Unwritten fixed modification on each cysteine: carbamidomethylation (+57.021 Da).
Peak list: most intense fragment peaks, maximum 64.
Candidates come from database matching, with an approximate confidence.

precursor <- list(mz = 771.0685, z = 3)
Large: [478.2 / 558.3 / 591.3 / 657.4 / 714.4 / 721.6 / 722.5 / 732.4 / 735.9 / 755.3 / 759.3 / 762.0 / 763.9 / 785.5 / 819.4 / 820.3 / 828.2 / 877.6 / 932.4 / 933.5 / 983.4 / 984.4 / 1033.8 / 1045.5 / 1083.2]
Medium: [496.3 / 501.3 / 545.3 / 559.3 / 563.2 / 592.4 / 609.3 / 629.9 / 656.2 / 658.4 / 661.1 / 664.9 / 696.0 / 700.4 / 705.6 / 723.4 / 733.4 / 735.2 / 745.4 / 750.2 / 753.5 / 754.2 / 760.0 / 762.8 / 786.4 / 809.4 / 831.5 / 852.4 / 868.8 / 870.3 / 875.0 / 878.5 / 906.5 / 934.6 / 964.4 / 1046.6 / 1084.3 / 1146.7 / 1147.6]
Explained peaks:
501.3,y5
545.3,b6-H2O
558.3,y6
559.3,y6 isotope
563.2,b6
657.4,y7
658.4,y7 isotope
664.9,y13++
714.4,b14++
721.6,y14++
763.9,b15++
785.5,y8
786.4,y8 isotope
831.5,y16++
852.4,b9-H2O
870.3,b9
875.0,y17++
877.6,b17++
983.4,b10
984.4,b20++
1033.8,b21++
1083.2,b22++
Candidate peptides:
1) YGTGAISGYLSQDNVQVGGVVVK [good, 90%]
PTMs: none
Molecular formula: C102H163N27O34
Calculated mass: 2310.1856 Da
Intensity explained: 40%
Cleavages seen: 12 of 22

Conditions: enzyme=trypsin. Frag. method: CID. The fragment scans are low resolution (about ±0.5 m/z).